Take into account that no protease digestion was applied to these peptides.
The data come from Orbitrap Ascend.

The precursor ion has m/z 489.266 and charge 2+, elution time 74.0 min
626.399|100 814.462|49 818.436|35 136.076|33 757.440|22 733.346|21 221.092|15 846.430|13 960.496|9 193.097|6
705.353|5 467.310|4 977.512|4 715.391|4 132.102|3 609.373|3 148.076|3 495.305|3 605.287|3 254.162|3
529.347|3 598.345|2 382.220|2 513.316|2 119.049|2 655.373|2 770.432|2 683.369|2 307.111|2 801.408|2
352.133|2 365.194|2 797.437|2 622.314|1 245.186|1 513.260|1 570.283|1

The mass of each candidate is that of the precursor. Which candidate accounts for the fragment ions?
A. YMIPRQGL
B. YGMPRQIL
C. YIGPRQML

B, namely YGMPRQIL. b and y ion matches: 3 for A, 11 for B and 4 for C.

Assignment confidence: 0.99
Annotation: 132.102 y1, 136.076 imm(Y), 193.097 a2, 221.092 b2, 245.186 y2, 254.162 internal PR, 352.133 b3, 382.220 internal PRQ, 495.305 internal PRQI, 513.260 internal MPRQ, 529.347 y4, 605.287 b5, 609.373 y5-17, 626.399 y5, 705.353 a6, 733.346 b6, 757.440 y6, 797.437 y7-17, 814.462 y7, 818.436 a7, 846.430 b7